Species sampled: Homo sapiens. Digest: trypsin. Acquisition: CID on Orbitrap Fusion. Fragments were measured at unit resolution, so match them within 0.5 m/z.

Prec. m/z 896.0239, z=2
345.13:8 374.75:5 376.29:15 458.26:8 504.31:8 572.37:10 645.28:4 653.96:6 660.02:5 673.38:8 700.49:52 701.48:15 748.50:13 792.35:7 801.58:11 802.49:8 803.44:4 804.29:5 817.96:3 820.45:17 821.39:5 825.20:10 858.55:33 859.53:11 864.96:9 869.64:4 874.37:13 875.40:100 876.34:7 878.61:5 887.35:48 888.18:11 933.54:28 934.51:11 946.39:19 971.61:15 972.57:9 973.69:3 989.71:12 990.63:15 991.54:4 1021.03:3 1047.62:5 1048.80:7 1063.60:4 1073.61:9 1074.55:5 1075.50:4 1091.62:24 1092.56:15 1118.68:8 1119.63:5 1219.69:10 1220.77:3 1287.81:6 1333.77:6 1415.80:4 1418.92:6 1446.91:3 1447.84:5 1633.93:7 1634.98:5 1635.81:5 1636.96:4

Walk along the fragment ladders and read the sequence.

Precursor record: m/z 896.0239 | charge 2+ | neutral mass 1790.033 Da.

y ladder, starting at 19.018 for water plus a proton, read from the C-terminus:
y1 376.29: +357.27 = K(+229.16)
y2 504.31: +128.02 = Q
y4 700.49: +196.18 = a gap that fits P + V (order open)
y5 801.58: +101.09 = T
y6 858.55: +56.97 = G
y7 971.61: +113.06 = L/I
y8 1118.68: +147.07 = F
y9 1219.69: +101.01 = T
y10 1333.77: +114.08 = N
y11 1446.91: +113.14 = L/I
What remains between the final y ion and the whole peptide (MH+)? 344.13 = D with the terminal +229.16

b series, N-terminal residue first, counted from a proton (1.007):
b1 345.13: +344.12 = D with the terminal +229.16
b2 458.26: +113.13 = L/I
b3 572.37: +114.11 = N
b4 673.38: +101.01 = T
b5 820.45: +147.07 = F
b6 933.54: +113.09 = L/I
b7 990.63: +57.09 = G
b8 1091.62: +100.99 = T
b10 1287.81: +196.19 = a gap that fits P + V (order open)
b11 1415.80: +127.99 = Q
Whole peptide (MH+, less water) minus the last b ion: 357.23 = K(+229.16)

Putting the steps together: (tmt)-DLNTFLGT<gap 196.19>QK(tmt). This is not a full sequence. Read L as L or I.

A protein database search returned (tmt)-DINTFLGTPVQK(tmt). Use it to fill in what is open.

PV weighs 196.121, for the gap of 196.19.
Its calculated mass is 1790.034 Da, and the precursor gives 1790.033.

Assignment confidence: 99%
Fragment ions:
* 345.13 = b1
* 376.29 = y1
* 458.26 = b2
* 504.31 = y2
* 572.37 = b3
* 673.38 = b4
* 700.49 = y4
* 701.48 = y4 M+1
* 801.58 = y5
* 820.45 = b5
* 821.39 = b5 M+1
* 858.55 = y6
* 859.53 = y6 M+1
* 887.35 = prec-H2O^2
* 933.54 = b6
* 934.51 = b6 M+1
* 971.61 = y7
* 990.63 = b7
* 991.54 = b7 M+1
* 1063.60 = a8
* 1073.61 = b8-H2O
* 1091.62 = b8
* 1092.56 = b8 M+1
* 1118.68 = y8
* 1119.63 = y8 M+1
* 1219.69 = y9
* 1220.77 = y9 M+1
* 1287.81 = b10
* 1333.77 = y10
* 1415.80 = b11
* 1446.91 = y11